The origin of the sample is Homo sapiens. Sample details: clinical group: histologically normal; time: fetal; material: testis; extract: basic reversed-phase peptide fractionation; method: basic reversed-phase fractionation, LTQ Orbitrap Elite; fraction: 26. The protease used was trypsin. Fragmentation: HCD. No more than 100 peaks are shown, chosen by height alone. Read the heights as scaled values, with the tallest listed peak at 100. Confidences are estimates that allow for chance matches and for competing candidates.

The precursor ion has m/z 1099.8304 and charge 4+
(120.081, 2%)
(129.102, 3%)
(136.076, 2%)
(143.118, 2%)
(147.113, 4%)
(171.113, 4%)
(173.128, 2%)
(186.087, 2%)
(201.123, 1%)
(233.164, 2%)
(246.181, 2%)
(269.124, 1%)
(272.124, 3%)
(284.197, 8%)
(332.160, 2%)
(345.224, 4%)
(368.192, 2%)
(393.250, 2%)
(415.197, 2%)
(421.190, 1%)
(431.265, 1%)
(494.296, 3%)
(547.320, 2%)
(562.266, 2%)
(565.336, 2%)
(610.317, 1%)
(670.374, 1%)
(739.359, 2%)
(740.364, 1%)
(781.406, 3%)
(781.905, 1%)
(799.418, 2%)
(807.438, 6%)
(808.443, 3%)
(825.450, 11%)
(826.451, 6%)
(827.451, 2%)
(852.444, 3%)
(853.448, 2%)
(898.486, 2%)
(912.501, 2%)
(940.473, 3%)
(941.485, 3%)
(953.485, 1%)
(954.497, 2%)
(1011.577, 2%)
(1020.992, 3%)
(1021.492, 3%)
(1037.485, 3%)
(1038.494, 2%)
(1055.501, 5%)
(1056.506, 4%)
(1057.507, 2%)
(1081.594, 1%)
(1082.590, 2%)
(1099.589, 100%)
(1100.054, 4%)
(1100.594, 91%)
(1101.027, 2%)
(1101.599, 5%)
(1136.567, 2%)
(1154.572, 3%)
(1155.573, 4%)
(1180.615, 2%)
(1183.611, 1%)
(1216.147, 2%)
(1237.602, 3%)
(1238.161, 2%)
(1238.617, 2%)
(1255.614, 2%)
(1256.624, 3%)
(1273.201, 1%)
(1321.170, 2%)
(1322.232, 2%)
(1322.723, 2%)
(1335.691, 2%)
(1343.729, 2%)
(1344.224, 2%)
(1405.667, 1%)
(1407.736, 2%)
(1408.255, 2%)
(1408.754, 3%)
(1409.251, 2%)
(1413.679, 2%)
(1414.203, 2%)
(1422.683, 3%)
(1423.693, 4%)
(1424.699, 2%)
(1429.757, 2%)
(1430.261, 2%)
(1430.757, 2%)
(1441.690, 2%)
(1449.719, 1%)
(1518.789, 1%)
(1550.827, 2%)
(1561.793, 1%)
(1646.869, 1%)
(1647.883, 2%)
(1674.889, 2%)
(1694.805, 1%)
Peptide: AVLFC[Carbamidomethyl]LSEDKK[Carbamyl]NIILEEGKEILVGDVGQTVDDPYATFVK (prob. 0.55); AVLFC[Carbamidomethyl]LSEDK[Carbamyl]KNIILEEGKEILVGDVGQTVDDPYATFVK (prob. 0.40)
Protein match: Cofilin-1 (CFL1, P23528)
Protein's organism: Homo sapiens
Precursor neutral mass: 4395.292 Da
Fragment ions (first sequence): 120.08 (immonium F); 129.10 (y1-H2O+); 136.08 (immonium Y); 143.12 (a2+); 147.11 (y1+); 171.11 (b2+); 173.13 (LS-CO internal); 186.09 (GQ internal); 201.12 (LS internal); 246.18 (y2+); 272.12 (VGD internal); 284.20 (b3+); 332.16 (PYA internal); 393.25 (y3+); 421.19 (LFC[Carbamidomethyl] internal); 431.27 (b4+); 494.30 (y4+); 547.32 (y5-H2O+); 565.34 (y5+); 781.41 (b13++); 781.91 (b13++ isotope); 807.44 (y7-H2O+); 808.44 (y7-H2O+ isotope); 825.45 (y7+); 826.45 (y7+ isotope); 827.45 (y7+ 2nd isotope); 940.47 (y8+); 941.49 (y8+ isotope); 953.49 (y18-H2O++); 1037.49 (y9-H2O+); 1038.49 (y9-H2O+ isotope); 1055.50 (y9+); 1056.51 (y9+ isotope); 1057.51 (y9+ 2nd isotope); 1136.57 (y10-H2O+); 1154.57 (y10+); 1155.57 (y10+ isotope); 1180.62 (b20++); 1237.60 (y11-H2O+); 1255.61 (y11+); 1256.62 (y11+ isotope); 1422.68 (y13-H2O+); 1423.69 (y13-H2O+ isotope); 1424.70 (y13-H2O+ 2nd isotope); 1561.79 (b13+); 1674.89 (b14+); 1694.81 (y16-NH3+)